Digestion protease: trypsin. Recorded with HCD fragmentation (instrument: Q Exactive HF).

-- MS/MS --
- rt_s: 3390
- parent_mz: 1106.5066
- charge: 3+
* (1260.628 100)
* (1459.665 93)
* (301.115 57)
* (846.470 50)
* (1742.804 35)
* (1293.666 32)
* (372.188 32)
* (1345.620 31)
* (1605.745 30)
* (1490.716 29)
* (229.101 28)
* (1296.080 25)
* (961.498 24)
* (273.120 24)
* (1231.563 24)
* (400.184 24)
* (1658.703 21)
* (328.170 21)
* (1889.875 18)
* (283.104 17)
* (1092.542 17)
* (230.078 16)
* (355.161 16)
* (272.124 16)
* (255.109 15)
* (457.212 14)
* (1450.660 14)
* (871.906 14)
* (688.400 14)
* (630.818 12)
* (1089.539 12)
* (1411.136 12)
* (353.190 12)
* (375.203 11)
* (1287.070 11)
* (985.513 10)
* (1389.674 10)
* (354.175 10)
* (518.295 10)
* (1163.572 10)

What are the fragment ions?
518.30 (y4), 688.40 (y6 +GL), 846.47 (y8 +SA), 961.50 (y9 +D), 1092.54 (y10 +M), 1163.57 (y11 +A), 1260.63 (y12 +P), 630.82 (y12(2+)), 1389.67 (y13 +E), 1490.72 (y14 +T), 1605.75 (y15 +D), 1742.80 (y16 +H), 871.91 (y16(2+)), 1889.88 (y17 +F), 1231.56 (y22(2+)), 1296.08 (y23(2+) +E), 1345.62 (y24(2+) +V), 1411.14 (y25(2+) +M), 1459.67 (y26(2+) +P), 272.12 (b3 +VGD), 400.18 (b5 +GA), 1287.07 (y23-18(2+)), 1450.66 (y26-18(2+)), 372.19 (a5), 229.10 (int. PM), 230.08 (int. GDG), 301.12 (int. GDGA), 328.17 (int. PMV), 457.21 (int. PMVE)

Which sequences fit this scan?
VGDGAPMVESENELFHDTEPAMDSAGLTLER (confidence 0.99)

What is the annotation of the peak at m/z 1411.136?
mz=1411.136; ion=y25(2+); description=the last 25 residues (MVESENELFHDTEPAMDSAGLTLER), charge 2+

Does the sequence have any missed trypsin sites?
No missed sites.